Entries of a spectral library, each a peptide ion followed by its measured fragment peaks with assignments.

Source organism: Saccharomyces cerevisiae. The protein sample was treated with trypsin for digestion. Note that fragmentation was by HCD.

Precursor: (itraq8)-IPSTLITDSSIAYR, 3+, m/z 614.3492
• 158.0925/5 [y1-NH3]
• 167.0815/2
• 171.0764/2 [ST-H2O internal]
• 173.1283/2
• 173.4667/3
• 173.4732/5
• 175.1189/16 [y1]
• 187.1441/4 [TL-CO internal]
• 189.0870/2 [ST internal]
• 199.1806/1
• 206.0924/3
• 207.1128/4 [AY-CO internal]
• 215.1389/3 [TL internal]
• 217.0819/5 [TD internal]
• 230.1700/2
• 235.1077/3 [AY internal]
• 250.1185/4
• 268.1292/3
• 270.1449/4 [SSI-H2O internal]
• 272.0877/3
• 286.1037/2 [TDS-H2O internal]
• 288.1554/3 [SSI internal]
• 304.1143/1 [TDS internal]
• 304.2304/3
• 305.2144/16 [cleaved tag]
• 321.1558/8 [y2-NH3]
• 334.2082/2
• 338.1821/4 [y2]
• 355.1249/4
• 359.1930/3 [SSIA internal]
• 373.1354/5
• 385.1718/2
• 390.3035/23 [a1]
• 391.1460/2 [TDSS internal]
• 392.1928/6 [y3-NH3]
• 409.2194/8 [y3]
• 417.2953/3
• 418.2985/100 [b1]
• 451.3196/2
• 465.2452/2
• 486.2196/2
• 522.3033/5 [y4]
• 557.2569/2
• 574.3896/1 [a3]
• 584.3728/11 [b3-H2O]
• 602.3837/10 [b3]
• 609.3355/7 [y5]
• 657.4254/2
• 659.4046/4
• 667.4096/3
• 675.4365/4 [a4]
• 678.3564/3 [y6-H2O]
• 685.4206/24 [b4-H2O]
• 696.3676/31 [y6]
• 703.4308/24 [b4]
• 788.5203/3 [a5]
• 798.5039/3 [b5-H2O]
• 811.3940/14 [y7]
• 816.5145/10 [b5]
• 868.4141/3
• 894.4315/3 [y8-H2O]
• 912.4415/25 [y8]
• 1007.5114/2 [y9-H2O]
• 1025.5259/6 [y9]
Conf.: 0.99

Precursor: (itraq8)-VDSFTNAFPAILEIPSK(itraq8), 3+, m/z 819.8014
• 162.9039/5
• 169.0971/44 [PA internal]
• 172.6180/5
• 173.4666/30
• 173.4731/56
• 189.9145/6
• 195.9485/5
• 198.0872/8 [TN-H2O internal]
• 199.1807/6
• 208.5891/6
• 210.2403/5
• 216.0978/12 [TN internal]
• 230.1700/13
• 243.1340/12 [LE internal]
• 248.8197/6
• 282.1812/24 [PAI internal]
• 286.9022/5
• 305.2145/11 [cleaved tag]
• 313.8037/6
• 314.3443/6
• 316.1664/7 [AFP internal]
• 323.2257/6
• 358.3117/5
• 367.8214/7
• 388.4734/5
• 395.2641/6 [PAIL internal]
• 401.9510/5
• 404.2827/18 [b1]
• 404.7328/6
• 409.7207/8
• 418.7273/32
• 427.7335/9
• 451.3196/21 [y1]
• 464.2795/8
• 471.7526/7
• 475.7483/14
• 495.4707/6
• 496.3127/8
• 511.2672/6
• 519.3101/23 [b2]
• 520.2725/35
• 538.3524/24 [y2]
• 579.5886/6
• 588.3291/8 [b3-H2O]
• 606.3422/34 [b3]
• 635.4045/100 [y3]
• 725.4157/11 [a4]
• 739.4297/14
• 748.4888/8 [y4]
• 753.4100/23 [b4]
• 836.4514/13 [b5-H2O]
• 854.4572/22 [b5]
• 877.5375/7 [y5]
• 968.5001/27 [b6]
• 971.2094/6
• 1034.5564/7
• 1039.5377/47 [b7]
• 1158.6082/10 [a8]
• 1186.6035/21 [b8]
• 1285.1099/7
• 1531.6820/6
• 1967.6974/6
Conf.: 0.99

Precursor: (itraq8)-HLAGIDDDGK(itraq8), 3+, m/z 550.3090
• 143.1177/7 [GI-CO internal]
• 157.1333/1 [LA-CO internal]
• 171.1126/2 [GI internal]
• 173.4693/2
• 185.0555/4
• 185.1281/1 [LA internal]
• 203.0661/2 [DD-CO internal]
• 207.6427/25
• 221.6401/23 [b1 2+]
• 229.1180/1 [ID internal]
• 230.1700/6
• 231.0609/2 [DD internal]
• 232.1767/1
• 233.1799/1
• 242.1498/2 [LAG internal]
• 248.1935/3
• 264.1847/4
• 278.1821/10 [b2 2+]
• 305.2142/13 [cleaved tag]
• 313.7006/5 [b3 2+]
• 342.2113/8 [b4 2+]
• 384.7560/1
• 388.2878/2
• 414.2781/26 [a1]
• 441.2702/2
• 442.2729/100 [b1]
• 451.3195/5 [y1]
• 508.3410/14 [y2]
• 527.3621/3 [a2]
• 555.3570/10 [b2]
• 623.3680/6 [y3]
• 626.3942/6 [b3]
• 683.4156/8 [b4]
• 738.3953/3 [y4]
• 853.4214/4 [y5]
Conf.: 0.99

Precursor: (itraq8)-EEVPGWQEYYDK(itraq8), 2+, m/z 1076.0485
• 159.0914/12 [Imm-W]
• 173.4699/11
• 179.1697/1
• 230.1698/14
• 232.1763/3
• 233.1798/6
• 244.1078/4 [GW internal]
• 258.1081/3 [QE internal]
• 298.1185/2
• 305.2140/14 [cleaved tag]
• 313.1654/5
• 315.1445/3 [WQ internal]
• 337.1840/2
• 341.1603/9 [PGW internal]
• 358.1871/4
• 388.2878/5
• 403.1610/2 [QEY-H2O internal]
• 404.1453/2
• 406.2617/8 [a1]
• 421.1715/4 [QEY internal]
• 424.1977/3
• 434.2566/36 [b1]
• 441.2234/2
• 450.3158/2
• 451.3195/27 [y1]
• 452.1926/2
• 469.2188/13 [PGWQ internal]
• 535.2293/1
• 535.3044/23 [a2]
• 552.2554/2
• 562.2960/4
• 563.2992/100 [b2]
• 566.3463/15 [y2]
• 570.2681/3
• 580.2499/2
• 581.2355/1
• 598.2615/10 [PGWQE internal]
• 634.3729/23 [a3]
• 644.3553/2 [b3-H2O]
• 661.3647/2
• 662.3677/49 [b3]
• 729.4099/15 [y3]
• 733.3322/4
• 759.4217/2 [b4]
• 761.3246/6 [PGWQEY internal]
• 816.4415/7 [b5]
• 892.4734/12 [y4]
• 896.3932/2
• 924.3889/3
• 974.5260/5 [a6]
• 1002.5214/4 [b6]
• 1003.5125/2 [y5-H2O]
• 1021.5159/6 [y5]
• 1039.4159/5
• 1130.5774/3 [b7]
• 1131.5668/2 [y6-H2O]
• 1132.5490/2 [y6-NH3]
• 1149.5735/3 [y6]
• 1259.6194/3 [b8]
• 1329.5873/2
• 1332.6027/2
• 1335.6228/2
• 1392.6727/2 [y8]
• 1489.7278/12 [y9]
Conf.: 0.99

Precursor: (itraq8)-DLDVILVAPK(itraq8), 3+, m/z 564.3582
• 173.4677/1
• 185.1647/4 [VI-CO internal]
• 199.1805/1 [IL-CO internal]
• 213.1597/2 [VI internal]
• 227.1752/1 [IL internal]
• 230.1701/4
• 232.1769/1
• 233.1802/2
• 274.6900/11 [y2 2+]
• 305.2144/5 [cleaved tag]
• 388.2879/3
• 420.2414/10 [b1]
• 450.3170/2
• 451.3200/25 [y1]
• 533.3255/6 [b2]
• 547.3704/2
• 548.3729/43 [y2]
• 576.3673/1
• 619.4101/7 [y3]
• 647.3507/7
• 648.3526/100 [b3]
• 718.4789/2 [y4]
• 719.4262/10 [a4]
• 746.4199/6
• 747.4211/89 [b4]
• 832.5103/4 [a5]
• 859.5044/2
• 860.5049/37 [b5]
• 973.5886/5 [b6]
Conf.: 0.99